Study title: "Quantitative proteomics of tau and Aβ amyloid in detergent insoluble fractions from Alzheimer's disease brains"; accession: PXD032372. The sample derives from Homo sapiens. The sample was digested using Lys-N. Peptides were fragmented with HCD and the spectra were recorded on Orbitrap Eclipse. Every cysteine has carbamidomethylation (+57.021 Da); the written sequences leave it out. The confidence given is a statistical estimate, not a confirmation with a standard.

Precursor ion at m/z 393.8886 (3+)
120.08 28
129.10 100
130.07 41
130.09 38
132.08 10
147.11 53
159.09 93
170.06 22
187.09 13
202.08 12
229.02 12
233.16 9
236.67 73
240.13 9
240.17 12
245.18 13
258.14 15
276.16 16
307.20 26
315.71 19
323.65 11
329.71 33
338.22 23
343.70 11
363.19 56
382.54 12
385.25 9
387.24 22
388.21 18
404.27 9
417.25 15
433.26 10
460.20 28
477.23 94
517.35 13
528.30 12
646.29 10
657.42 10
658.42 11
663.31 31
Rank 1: KKFIWNSEK (confidence 99%)
Modified residues: none; Monoisotopic mass: 1178.6448 Da; Mass error: -0.7 ppm; Share of listed intensity explained: 64%; Cleavages seen: 7 of 8; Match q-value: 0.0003; Organism: Homo sapiens; Measured neutral mass: 1178.644 Da; Residues whose order the peaks leave open: none
Marked peaks: 120.08 immonium F | 129.10 b2++ | 130.09 y1-NH3 | 147.11 y1 | 159.09 immonium W | 202.08 internal NS | 240.17 b2-NH3 | 258.14 y2-H2O | 276.16 y2 | 323.65 y5-NH3++ | 343.70 b5-NH3++ | 363.19 y3 | 387.24 b3-NH3 | 388.21 precursor-NH3+++ | 404.27 b3 | 460.20 y4-NH3 | 477.23 y4 | 517.35 b4 | 646.29 y5-NH3 | 663.31 y5